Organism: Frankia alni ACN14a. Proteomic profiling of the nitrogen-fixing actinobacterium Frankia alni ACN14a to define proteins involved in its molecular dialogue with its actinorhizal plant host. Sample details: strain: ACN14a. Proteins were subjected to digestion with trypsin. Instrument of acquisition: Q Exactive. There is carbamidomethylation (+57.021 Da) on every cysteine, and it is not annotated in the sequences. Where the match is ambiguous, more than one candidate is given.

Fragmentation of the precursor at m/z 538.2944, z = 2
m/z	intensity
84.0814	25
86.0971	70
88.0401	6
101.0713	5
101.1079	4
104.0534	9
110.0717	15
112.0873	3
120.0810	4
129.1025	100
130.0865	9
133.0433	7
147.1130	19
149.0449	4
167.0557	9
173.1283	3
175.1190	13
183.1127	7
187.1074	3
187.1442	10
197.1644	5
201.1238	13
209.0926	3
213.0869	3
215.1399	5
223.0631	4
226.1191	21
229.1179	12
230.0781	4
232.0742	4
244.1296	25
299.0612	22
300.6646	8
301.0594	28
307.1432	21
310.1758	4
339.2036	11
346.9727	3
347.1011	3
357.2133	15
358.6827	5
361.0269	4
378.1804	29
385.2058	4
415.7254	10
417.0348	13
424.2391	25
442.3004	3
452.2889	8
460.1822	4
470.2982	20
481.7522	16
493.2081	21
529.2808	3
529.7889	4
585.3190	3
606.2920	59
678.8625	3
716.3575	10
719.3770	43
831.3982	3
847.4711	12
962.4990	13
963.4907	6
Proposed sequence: IDKILDACK [99%]
PTMs: only the fixed ones; Formula: C46H82N12O15S; Precursor mass error: -0.1 ppm; Intensity explained: 70%; From protein: biotin carboxylase (accC, Q0RRE8); Position in protein: 62-70; Taxon: Frankia alni; Measured neutral mass: 1074.574 Da; Residues the ladder does not order: none
Peak identities:
84.0814	25	immonium K-NH3
86.0971	70	immonium L/I
88.0401	6	immonium D
101.0713	5	?
101.1079	4	immonium K
104.0534	9	?
110.0717	15	?
112.0873	3	?
120.0810	4	?
129.1025	100	y1-H2O
130.0865	9	y1-NH3
133.0433	7	immonium C(cam)
147.1130	19	y1
149.0449	4	?
167.0557	9	?
173.1283	3	?
175.1190	13	?
183.1127	7	?
187.1074	3	?
187.1442	10	?
197.1644	5	?
201.1238	13	a2
209.0926	3	?
213.0869	3	?
215.1399	5	?
223.0631	4	?
226.1191	21	?
229.1179	12	b2
230.0781	4	?
232.0742	4	internal AC
244.1296	25	internal DK
299.0612	22	?
300.6646	8	?
301.0594	28	?
307.1432	21	y2
310.1758	4	?
339.2036	11	b3-H2O
346.9727	3	?
347.1011	3	internal DAC
357.2133	15	b3
358.6827	5	?
361.0269	4	?
378.1804	29	y3
385.2058	4	?
415.7254	10	y7-NH3(2+)
417.0348	13	?
424.2391	25	y7(2+)
442.3004	3	a4
452.2889	8	b4-H2O
460.1822	4	?
470.2982	20	b4
481.7522	16	y8(2+)
493.2081	21	y4
529.2808	3	?
529.7889	4	?
585.3190	3	?
606.2920	59	y5
678.8625	3	?
716.3575	10	?
719.3770	43	y6
831.3982	3	?
847.4711	12	y7
962.4990	13	y8
963.4907	6	?